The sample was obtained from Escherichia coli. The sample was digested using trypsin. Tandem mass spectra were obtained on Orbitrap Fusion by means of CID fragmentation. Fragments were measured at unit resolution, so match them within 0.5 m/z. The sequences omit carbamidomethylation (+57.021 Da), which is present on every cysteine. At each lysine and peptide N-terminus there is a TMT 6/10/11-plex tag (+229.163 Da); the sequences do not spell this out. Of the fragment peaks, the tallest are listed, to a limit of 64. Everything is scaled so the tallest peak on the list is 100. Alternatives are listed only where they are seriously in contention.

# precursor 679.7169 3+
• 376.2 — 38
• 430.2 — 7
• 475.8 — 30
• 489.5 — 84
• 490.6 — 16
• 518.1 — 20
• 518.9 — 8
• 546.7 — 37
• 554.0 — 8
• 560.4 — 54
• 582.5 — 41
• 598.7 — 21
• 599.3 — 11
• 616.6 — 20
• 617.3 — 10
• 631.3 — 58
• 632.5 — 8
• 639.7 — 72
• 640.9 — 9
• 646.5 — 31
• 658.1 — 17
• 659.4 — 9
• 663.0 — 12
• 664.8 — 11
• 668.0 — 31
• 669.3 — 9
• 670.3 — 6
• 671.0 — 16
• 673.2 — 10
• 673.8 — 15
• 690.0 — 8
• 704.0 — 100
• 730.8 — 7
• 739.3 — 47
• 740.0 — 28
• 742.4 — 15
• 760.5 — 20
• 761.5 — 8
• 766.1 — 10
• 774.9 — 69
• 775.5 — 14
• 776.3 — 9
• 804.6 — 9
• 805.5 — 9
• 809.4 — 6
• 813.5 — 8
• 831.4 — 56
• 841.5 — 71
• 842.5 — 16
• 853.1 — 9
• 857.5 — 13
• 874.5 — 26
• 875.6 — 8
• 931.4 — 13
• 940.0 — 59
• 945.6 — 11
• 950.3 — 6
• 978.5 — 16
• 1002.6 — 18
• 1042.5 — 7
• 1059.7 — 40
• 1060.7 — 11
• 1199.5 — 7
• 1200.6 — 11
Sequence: SLWGPAHGGANEAALK 99%
Molecular formula: C86[13C]8H147N23[15N]2O25
Precursor error: +3.9 ppm
Explained intensity: 70%
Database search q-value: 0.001
Protein match: Citrate synthase (gltA, P0ABH7)
Protein's organism: Escherichia coli
Specificity: one end was not made by the enzyme
Order taken from the database: S1-L2, P5-A6
Assignments: 704.0 [b12++], 489.5 [y2+], 639.7 [b11++], 841.5 [b6+], 774.9 [b14++], 631.3 [y4+], 831.4 [b15++], 560.4 [y3+], 739.3 [b13++], 582.5 [b10++], 1059.7 [y9+], 376.2 [y1+], 546.7 [b9++], 874.5 [y6+], 598.7 [y10++], 760.5 [y5+], 616.6 [b3+], 1002.6 [y8+], 490.6 [y2+ M+1], 842.5 [b6+ M+1], 978.5 [b7+], 742.4 [a5+ or y5-H2O+], 857.5 [y6-NH3+], 1060.7 [y9+ M+1], 945.6 [y7+], 673.2 [b4+], 766.1 [b14-H2O++], 804.6 [y14++], 813.5 [a6+], 875.6 [y6+ M+1], 632.5 [y4+ M+1], 761.5 [y5+ M+1], 1042.5 [y9-NH3+], 430.2 [b2+]